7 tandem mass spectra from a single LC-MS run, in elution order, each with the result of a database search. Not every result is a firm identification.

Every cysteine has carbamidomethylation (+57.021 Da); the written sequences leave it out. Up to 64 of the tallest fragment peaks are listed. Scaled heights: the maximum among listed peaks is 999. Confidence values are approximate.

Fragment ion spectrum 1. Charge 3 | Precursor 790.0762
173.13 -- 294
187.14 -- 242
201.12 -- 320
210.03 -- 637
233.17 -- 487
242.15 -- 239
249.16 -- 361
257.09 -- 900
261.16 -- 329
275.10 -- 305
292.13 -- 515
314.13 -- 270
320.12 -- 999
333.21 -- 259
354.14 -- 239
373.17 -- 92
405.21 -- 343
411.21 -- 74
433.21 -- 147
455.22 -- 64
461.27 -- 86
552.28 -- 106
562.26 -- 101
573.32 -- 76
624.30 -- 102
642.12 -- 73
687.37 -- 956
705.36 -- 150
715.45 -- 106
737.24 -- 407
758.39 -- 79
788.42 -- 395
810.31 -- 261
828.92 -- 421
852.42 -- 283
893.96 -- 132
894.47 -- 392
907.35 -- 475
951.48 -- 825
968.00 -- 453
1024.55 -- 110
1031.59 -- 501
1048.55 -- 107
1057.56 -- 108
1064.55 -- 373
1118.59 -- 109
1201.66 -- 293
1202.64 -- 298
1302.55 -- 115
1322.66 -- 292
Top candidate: N[+0.9840]GFLFIQTDKHIYTPEQSVK isolated at M+2 (probable)
Molecular formula: C109H164N26O33 | Bonds covered: 9 of 19 | Protein's organism: Salmo salar | Order not fixed by the main ion series: N1-F3, I6-H11, P15-E16, S18-K20
Marked peaks: y3 +SVK at 333.21 | y4 +Q at 461.27 | y6 +PE at 687.37 | y7 +T at 788.42 | y8 +Y at 951.48 | y9 +I at 1064.55 | y15²⁺ at 893.96 | b3 +N[+0.9840]GF at 320.12 | b4 +L at 433.21 | y14-NH3²⁺ at 828.92 | b5-H2O at 562.26 | a3 at 292.13 | a4 at 405.21 | y15²⁺ M+1 at 894.47

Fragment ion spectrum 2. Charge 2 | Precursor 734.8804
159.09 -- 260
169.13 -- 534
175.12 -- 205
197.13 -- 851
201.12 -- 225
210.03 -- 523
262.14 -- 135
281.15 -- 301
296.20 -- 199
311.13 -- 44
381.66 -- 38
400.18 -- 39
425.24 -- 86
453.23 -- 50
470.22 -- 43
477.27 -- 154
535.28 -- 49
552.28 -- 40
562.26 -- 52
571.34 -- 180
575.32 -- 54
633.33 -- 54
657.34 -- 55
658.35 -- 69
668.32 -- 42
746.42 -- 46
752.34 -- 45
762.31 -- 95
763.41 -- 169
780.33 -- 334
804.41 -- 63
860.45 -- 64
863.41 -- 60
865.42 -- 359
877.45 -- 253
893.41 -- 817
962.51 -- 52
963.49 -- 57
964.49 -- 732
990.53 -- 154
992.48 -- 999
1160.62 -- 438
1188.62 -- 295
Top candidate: RFEEMSIVPVVY (likely)
Marked peaks: y2 +VY at 281.15 | y4 +PV at 477.27 | b4 at 562.26 | b6 +MS at 780.33 | b7 +I at 893.41 | b8 +V at 992.48 | b10 +PV at 1188.62 | b6-H2O²⁺ at 381.66 | a6 at 752.34 | a7 at 865.42 | a8 at 964.49 | a10 at 1160.62 | VPV internal at 296.20

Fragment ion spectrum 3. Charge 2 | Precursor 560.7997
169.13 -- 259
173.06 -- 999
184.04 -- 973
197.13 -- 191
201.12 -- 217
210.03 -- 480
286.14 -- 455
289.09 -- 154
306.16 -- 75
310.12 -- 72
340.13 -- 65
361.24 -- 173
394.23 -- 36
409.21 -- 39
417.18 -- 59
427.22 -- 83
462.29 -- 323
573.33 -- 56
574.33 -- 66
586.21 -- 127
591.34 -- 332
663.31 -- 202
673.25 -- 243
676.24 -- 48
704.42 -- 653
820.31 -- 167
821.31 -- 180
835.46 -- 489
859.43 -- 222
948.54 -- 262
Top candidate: [+43.0058]-EIMLETTLK (probable)
Molecular formula: C48H85N11O17S | Bonds covered: 6 of 8 | Protein's organism: Salmo salar | Order not fixed by the main ion series: T7-K9
Marked peaks: y3 +TLK at 361.24 | y4 +T at 462.29 | y5 +E at 591.34 | y6 +L at 704.42 | y7 +M at 835.46 | y8 +I at 948.54 | b1 +[+43.0058]-E at 173.06 | b2 +I at 286.14 | b3 +M at 417.18

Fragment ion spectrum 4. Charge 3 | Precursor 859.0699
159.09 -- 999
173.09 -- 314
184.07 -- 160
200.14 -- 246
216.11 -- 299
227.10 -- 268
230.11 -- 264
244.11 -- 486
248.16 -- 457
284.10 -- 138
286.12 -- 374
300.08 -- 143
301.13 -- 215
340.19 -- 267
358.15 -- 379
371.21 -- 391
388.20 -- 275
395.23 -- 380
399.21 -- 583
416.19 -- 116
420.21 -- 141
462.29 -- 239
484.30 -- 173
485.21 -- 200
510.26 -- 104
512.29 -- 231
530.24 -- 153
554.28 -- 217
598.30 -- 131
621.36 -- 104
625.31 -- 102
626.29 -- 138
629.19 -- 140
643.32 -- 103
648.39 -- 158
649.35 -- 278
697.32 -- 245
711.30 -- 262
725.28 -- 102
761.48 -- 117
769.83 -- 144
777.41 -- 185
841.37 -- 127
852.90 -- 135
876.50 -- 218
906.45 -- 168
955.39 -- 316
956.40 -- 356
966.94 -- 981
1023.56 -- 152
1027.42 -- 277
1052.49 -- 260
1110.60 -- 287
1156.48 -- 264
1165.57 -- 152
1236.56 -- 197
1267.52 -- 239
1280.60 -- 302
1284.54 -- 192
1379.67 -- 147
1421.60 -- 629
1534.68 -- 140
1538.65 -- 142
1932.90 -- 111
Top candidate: YALPEERDSDCESFDLSVTLTK (probable)
Molecular formula: C110H171N27O42S | Bonds covered: 7 of 21 | Protein's organism: Salmo salar | Order not fixed by the main ion series: Y1-E12, S17-V18, T19-L20, T21-K22
Marked peaks: y2 +TK at 248.16 | y4 +TL at 462.29 | y6 +SV at 648.39 | y7 +L at 761.48 | y8 +D at 876.50 | y9 +F at 1023.56 | y9²⁺ at 512.29 | y10 +S at 1110.60 | b16-H2O²⁺ at 955.39

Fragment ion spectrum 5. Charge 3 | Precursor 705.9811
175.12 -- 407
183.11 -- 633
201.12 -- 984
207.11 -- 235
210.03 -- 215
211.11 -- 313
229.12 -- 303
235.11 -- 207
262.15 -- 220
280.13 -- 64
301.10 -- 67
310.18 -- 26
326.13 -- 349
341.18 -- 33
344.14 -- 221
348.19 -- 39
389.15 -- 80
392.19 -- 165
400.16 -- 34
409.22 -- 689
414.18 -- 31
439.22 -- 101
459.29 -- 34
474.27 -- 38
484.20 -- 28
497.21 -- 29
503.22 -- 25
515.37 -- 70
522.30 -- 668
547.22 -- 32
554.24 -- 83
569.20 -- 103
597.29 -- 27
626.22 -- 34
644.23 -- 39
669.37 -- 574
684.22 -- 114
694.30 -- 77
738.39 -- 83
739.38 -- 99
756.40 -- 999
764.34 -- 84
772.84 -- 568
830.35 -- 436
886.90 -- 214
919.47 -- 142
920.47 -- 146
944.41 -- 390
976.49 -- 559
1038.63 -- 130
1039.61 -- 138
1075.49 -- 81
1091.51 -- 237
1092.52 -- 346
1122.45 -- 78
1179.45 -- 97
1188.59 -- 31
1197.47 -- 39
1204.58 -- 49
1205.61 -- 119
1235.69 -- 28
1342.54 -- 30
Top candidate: EVDLDGTCLDGYSFIFSR and a sodium ion in place of a proton (+21.982 Da), position not fixed by the fragments (probable)
Marked peaks: y1 +R at 175.12 | y2 +S at 262.15 | y3 +F at 409.22 | y4 +I at 522.30 | y5 +F at 669.37 | y6 +S at 756.40 | y7 +Y at 919.47 | y8 +G at 976.49 | y9 +D at 1091.51 | y14²⁺ at 830.35 | y15²⁺ +L at 886.90 | y16²⁺ +D at 944.41 | b2 +EV at 229.12 | b3 +D at 344.14 | b11 at 1197.47 | y3-NH3 at 392.19 | y6-H2O at 738.39 | y6-NH3 at 739.38 | b2-H2O at 211.11 | b3-H2O at 326.13 | b4-H2O at 439.22 | b10-H2O at 1122.45 | b11-H2O at 1179.45 | a2 at 201.12 | SF-CO internal at 207.11 | SF internal at 235.11 | SFI internal at 348.19 | CLD internal at 389.15 | y7 M+1 at 920.47

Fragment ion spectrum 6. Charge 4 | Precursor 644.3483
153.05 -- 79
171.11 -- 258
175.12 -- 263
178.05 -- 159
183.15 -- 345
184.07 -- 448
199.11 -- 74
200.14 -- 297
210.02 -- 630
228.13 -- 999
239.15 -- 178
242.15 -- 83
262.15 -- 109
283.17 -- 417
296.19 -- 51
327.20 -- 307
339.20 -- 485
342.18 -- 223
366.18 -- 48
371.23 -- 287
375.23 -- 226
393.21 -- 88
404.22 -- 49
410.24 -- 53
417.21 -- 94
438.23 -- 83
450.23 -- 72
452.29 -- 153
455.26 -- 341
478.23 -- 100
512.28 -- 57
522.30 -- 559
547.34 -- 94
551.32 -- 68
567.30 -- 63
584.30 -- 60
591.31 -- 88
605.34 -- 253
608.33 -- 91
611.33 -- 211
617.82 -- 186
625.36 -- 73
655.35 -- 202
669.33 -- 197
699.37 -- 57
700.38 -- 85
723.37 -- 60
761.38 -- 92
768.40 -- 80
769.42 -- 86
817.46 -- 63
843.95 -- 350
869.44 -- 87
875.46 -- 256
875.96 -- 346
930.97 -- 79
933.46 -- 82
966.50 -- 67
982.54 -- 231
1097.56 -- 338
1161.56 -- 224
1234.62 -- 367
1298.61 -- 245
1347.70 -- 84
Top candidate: INLNLGPTPIQIHDLTYM[+15.9949]FLSR isolated at M+2 (confident)
Molecular formula: C117H186N30O33S | Bonds covered: 12 of 21 | Order not fixed by the main ion series: I1-N2, L3-N4, L5-G6, P7-T8, P9-I12, D14-L15, T16-Y17
Marked peaks: y1 +R at 175.12 | y2 +S at 262.15 | y3 +L at 375.23 | y4 +F at 522.30 | y5 +M[+15.9949] at 669.33 | y7 +TY at 933.46 | y9 +DL at 1161.56 | y10 +H at 1298.61 | y14²⁺ at 875.46 | b2 +IN at 228.13 | b4 +LN at 455.26 | b6 +LG at 625.36 | y5-CH4SO at 605.34 | y6-CH4SO at 768.40 | y7-CH4SO at 869.44 | y8-CH4SO at 982.54 | y9-CH4SO at 1097.56 | y10-CH4SO at 1234.62 | y11-CH4SO at 1347.70 | y12-H2O²⁺ at 761.38 | b4-NH3 at 438.23 | b5-NH3 at 551.32 | b6-NH3 at 608.33 | a2 at 200.14 | PIQ internal at 339.20 | NLN internal at 342.18 | IHD internal at 366.18 | y14²⁺ M+1 at 875.96

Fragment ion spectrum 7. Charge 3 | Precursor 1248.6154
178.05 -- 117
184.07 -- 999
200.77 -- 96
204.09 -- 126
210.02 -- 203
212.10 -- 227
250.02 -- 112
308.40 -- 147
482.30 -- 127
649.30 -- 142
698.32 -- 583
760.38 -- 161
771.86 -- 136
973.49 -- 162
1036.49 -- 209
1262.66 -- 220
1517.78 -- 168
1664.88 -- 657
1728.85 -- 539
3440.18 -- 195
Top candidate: TFDNSAFEVDAVVFAMGLVPNPSALLVNDM[+15.9949]LAMAR isolated at M+2 (unlikely); else TFDNSAFEVDAVVFAMGLVPNPSALLVNDMLAM[+15.9949]AR isolated at M+2 (unlikely); else TFDNSAFEVDAVVFAMGLVPN[+0.9840]PSALLVNDM[+15.9949]LAMAR isolated at M+1 (unlikely)
Marked peaks (top candidate): y9 at 1036.49 | y11 +LL at 1262.66 | y14 +PSA at 1517.78 | y16 +PN at 1728.85 | y16-CH4SO at 1664.88 | PSALL internal at 482.30

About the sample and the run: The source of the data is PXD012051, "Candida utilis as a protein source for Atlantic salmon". Sample from Salmo salar. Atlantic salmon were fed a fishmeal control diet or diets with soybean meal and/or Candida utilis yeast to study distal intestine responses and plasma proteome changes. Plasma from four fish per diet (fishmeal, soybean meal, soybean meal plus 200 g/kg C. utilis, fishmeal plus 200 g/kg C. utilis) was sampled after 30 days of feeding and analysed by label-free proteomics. Experimental condition: material: blood plasma. For digestion, trypsin was used. Acquired on Q Exactive.